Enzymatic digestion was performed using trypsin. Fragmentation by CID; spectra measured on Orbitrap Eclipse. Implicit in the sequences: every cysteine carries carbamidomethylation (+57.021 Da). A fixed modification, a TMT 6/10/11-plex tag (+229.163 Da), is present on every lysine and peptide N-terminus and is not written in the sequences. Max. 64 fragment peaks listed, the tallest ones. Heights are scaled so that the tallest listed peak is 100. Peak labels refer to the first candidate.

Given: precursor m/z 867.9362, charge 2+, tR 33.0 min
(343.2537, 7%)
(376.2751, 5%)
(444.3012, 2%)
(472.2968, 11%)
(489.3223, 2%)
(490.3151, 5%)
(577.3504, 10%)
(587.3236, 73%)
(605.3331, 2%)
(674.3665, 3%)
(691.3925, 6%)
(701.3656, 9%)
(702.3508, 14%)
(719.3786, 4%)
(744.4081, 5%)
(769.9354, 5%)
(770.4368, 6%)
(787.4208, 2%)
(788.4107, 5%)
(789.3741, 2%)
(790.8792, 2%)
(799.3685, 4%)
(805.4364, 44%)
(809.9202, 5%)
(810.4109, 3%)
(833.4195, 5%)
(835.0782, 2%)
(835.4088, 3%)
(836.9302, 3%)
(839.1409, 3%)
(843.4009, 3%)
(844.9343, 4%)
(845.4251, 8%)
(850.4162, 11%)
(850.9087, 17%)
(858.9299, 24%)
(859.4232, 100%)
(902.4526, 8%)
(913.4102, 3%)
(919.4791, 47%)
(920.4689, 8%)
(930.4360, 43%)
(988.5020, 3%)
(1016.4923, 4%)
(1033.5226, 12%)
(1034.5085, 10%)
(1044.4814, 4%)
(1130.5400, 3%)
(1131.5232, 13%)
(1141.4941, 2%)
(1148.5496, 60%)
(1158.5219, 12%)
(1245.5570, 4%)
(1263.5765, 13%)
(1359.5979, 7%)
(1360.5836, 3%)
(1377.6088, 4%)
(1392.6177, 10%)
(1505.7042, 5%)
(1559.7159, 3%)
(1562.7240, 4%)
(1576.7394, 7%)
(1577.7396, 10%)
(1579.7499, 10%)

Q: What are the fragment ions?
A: precursor-NH3 2+ (859.4232), y3-NH3 (587.3236), y6-NH3 (930.4360), precursor-H2O 2+ (858.9299), y4-NH3 (702.3508), b8 (1131.5232), y4-H2O (701.3656), b6 (902.4526), b10 (1359.5979), y1 (376.2751), y5 (833.4195), b5 (788.4107), y2 (490.3151), b7 (1016.4923), b9 (1245.5570), y4 (719.3786)

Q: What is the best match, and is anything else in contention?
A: TDDNINNDNNK
Assignment confidence: 0.95
Competing matches: none